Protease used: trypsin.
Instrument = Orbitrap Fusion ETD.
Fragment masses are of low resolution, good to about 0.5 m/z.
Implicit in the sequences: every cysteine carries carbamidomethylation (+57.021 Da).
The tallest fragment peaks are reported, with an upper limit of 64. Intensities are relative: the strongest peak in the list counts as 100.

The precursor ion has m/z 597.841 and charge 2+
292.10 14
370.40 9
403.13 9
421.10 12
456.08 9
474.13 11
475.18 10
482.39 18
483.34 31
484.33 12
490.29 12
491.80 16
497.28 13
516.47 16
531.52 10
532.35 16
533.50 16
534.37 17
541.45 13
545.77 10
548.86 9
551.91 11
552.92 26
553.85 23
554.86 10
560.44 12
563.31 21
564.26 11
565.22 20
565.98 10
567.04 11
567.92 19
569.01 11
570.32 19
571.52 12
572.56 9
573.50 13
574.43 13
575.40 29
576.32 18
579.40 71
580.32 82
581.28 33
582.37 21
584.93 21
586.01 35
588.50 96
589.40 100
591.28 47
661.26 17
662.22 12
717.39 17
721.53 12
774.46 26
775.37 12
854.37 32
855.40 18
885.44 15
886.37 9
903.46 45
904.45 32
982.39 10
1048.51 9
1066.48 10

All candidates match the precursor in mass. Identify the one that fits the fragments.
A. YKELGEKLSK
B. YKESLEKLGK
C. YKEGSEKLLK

Choose A, YKELGEKLSK.

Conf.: near certain, 99%
Fragment ions: [(292.10, "b2"), (403.13, "b3-H2O"), (421.10, "b3"), (534.37, "b4"), (588.50, "precursor-H2O^2+"), (591.28, "b5"), (661.26, "y6"), (774.46, "y7"), (775.37, "y7 isotope"), (903.46, "y8"), (904.45, "y8 isotope"), (1048.51, "b9")]